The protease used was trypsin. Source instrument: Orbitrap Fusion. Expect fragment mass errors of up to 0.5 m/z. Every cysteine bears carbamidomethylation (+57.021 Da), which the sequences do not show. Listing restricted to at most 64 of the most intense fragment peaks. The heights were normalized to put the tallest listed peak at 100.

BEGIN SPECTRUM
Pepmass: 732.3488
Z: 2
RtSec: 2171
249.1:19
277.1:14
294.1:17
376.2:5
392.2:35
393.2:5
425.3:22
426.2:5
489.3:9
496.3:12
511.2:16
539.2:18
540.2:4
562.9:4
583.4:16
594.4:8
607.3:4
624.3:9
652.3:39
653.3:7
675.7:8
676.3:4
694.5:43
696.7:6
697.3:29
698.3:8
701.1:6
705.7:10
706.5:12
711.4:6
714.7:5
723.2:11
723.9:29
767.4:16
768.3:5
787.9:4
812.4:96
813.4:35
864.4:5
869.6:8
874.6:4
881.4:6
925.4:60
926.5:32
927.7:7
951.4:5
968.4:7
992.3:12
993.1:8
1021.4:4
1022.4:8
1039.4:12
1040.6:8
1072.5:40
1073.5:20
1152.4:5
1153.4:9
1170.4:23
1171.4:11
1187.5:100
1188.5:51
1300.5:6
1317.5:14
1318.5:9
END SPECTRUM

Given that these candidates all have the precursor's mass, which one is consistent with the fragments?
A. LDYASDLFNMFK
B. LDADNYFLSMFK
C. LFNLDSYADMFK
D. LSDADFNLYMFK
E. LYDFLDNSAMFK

E, sequence LYDFLDNSAMFK.

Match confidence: near certain, 99%
Fragment ions: 294.1 y2 +FK | 425.3 y3 +M | 496.3 y4 +A | 583.4 y5 +S | 697.3 y6 +N | 812.4 y7 +D | 925.4 y8 +L | 1072.5 y9 +F | 1187.5 y10 +D | 594.4 y10^2 | 675.7 y11^2 +Y | 277.1 b2 +LY | 392.2 b3 +D | 539.2 b4 +F | 652.3 b5 +L | 767.4 b6 +D | 881.4 b7 +N | 968.4 b8 +S | 1039.4 b9 +A | 1170.4 b10 +M | 1317.5 b11 +F | 864.4 b7-17 | 951.4 b8-17 | 1021.4 b9-18 | 1022.4 b9-17 | 1152.4 b10-18 | 1153.4 b10-17 | 1300.5 b11-17 | 249.1 a2 | 511.2 a4 | 624.3 a5 | 723.2 precursor-18^2 | 393.2 b3 13C | 426.2 y3 13C | 540.2 b4 13C | 653.3 b5 13C | 698.3 y6 13C | 768.3 b6 13C | 813.4 y7 13C | 926.5 y8 13C | 1040.6 b9 13C | 1073.5 y9 13C | 1171.4 b10 13C | 1188.5 y10 13C | 1318.5 b11 13C